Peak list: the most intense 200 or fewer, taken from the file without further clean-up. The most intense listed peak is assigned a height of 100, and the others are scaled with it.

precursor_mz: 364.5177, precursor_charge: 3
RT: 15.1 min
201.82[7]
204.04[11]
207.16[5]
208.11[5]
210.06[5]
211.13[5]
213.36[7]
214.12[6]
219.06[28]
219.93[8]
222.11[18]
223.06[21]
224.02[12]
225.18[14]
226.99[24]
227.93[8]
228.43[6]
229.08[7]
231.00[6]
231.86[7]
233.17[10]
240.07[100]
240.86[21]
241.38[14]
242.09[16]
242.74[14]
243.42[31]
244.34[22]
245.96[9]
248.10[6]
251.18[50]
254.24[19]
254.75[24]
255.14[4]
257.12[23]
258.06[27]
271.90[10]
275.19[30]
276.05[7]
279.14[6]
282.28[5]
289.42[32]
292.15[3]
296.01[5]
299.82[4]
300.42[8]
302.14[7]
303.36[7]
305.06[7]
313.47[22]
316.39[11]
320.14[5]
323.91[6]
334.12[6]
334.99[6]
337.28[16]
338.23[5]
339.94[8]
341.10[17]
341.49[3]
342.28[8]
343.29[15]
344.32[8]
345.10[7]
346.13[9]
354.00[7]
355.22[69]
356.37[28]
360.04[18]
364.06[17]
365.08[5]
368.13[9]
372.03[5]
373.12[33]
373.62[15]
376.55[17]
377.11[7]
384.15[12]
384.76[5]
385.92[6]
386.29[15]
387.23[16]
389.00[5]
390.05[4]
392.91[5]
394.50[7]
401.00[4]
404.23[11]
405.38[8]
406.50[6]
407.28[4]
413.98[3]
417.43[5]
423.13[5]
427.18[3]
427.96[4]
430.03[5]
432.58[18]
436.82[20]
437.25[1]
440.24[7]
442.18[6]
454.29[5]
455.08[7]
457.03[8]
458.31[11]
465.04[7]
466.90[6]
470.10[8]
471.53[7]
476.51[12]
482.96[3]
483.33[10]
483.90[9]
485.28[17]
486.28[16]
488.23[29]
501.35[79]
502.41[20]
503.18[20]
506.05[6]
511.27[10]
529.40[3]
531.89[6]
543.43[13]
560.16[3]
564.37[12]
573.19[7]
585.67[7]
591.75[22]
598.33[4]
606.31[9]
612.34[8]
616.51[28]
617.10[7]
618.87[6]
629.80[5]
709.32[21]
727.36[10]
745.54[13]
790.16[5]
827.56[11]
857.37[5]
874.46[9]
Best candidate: SMEKDPEKK, confident, 99%
Chemical formula: C45H78N12O17S; Theoretical neutral mass: 1090.5329 Da; Precursor mass error: -1.5 ppm; Matched intensity: 14%; Bond coverage: 5 of 8; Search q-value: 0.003; From protein: Chlorophyll a-b binding protein 6, chloroplastic (LHCA1, Q01667); Location: 157-165; Order taken from the database: S1-M2, K4-D5
Ion assignments:
y4: 501.35
y4 2+: 251.18
y6 2+: 373.12
y2: 275.19
b2: 219.06
y4 iso1: 502.41
y3: 404.23

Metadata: Organism of origin: Arabidopsis thaliana. Sample conditions: genotype: DCS6 overexpression (YFP tag); treatment: immunoprecipitation bait DCS6 (YFP tag). Cleaved with trypsin. Spectra were acquired by HCD fragmentation; the instrument was Orbitrap Fusion. Expect fragment mass errors of up to 0.5 m/z.